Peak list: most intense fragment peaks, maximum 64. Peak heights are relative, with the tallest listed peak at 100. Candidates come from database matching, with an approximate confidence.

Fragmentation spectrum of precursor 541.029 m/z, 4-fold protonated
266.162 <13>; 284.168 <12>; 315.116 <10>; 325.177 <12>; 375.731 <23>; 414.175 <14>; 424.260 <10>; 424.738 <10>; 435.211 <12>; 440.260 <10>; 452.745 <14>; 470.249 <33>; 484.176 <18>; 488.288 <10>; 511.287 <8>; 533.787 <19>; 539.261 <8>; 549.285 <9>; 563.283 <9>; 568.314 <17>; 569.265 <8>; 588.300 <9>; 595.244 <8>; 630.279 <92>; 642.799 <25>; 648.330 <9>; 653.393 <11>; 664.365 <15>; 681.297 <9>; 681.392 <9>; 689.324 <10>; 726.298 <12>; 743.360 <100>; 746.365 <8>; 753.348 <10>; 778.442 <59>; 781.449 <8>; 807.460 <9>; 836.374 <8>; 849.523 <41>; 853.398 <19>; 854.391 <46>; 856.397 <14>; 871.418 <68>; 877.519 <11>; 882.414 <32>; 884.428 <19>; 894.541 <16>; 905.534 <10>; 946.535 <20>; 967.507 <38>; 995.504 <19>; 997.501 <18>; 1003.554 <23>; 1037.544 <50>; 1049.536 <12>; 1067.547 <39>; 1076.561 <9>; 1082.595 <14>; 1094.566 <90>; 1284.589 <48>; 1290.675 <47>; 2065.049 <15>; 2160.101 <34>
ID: PIDKPNLVC[+57.0215]GPVQIC[+57.0215]WHK
Confidence: 99%
Other contenders: n/a
Modified residues: carbamidomethylation on C9 and carbamidomethylation on C15
Molecular formula: C97H153N27O25S2
Share of listed intensity explained: 54%
Cleavages seen: 9 of 17
Species: Akkermansia muciniphila
Measured neutral mass: 2160.087 Da
Order not fixed by the main ion series: P1-L7, P11-V12, H17-K18
What each peak is: 266.162 = y2-H2O+, 284.168 = y2+, 414.175 = internal VC[+57.0215]GP, 470.249 = y3+, 484.176 = internal C[+57.0215]WH, 630.279 = y4+, 642.799 = y10++, 648.330 = b6-NH3+, 743.360 = y5+, 778.442 = b7+, 854.391 = y6-NH3+, 871.418 = y6+, 877.519 = b8+, 1037.544 = b9+, 1067.547 = y8+, 1076.561 = b10-H2O+, 1094.566 = b10+, 1284.589 = y10+, 1290.675 = b12+

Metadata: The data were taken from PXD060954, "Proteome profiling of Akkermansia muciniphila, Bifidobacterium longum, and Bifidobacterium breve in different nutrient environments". Derived from Akkermansia muciniphila ATCC BAA-835. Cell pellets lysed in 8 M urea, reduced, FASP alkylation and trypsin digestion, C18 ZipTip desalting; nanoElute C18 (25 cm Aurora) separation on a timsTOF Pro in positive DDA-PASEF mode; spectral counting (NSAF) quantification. Sample conditions: strain: ATCC BAA-835; treatment: monoculture; medium: BHI base medium; material: cell pellet; time: 24 h. The protease used was trypsin. The experiment used timsTOF Pro as its mass spectrometer.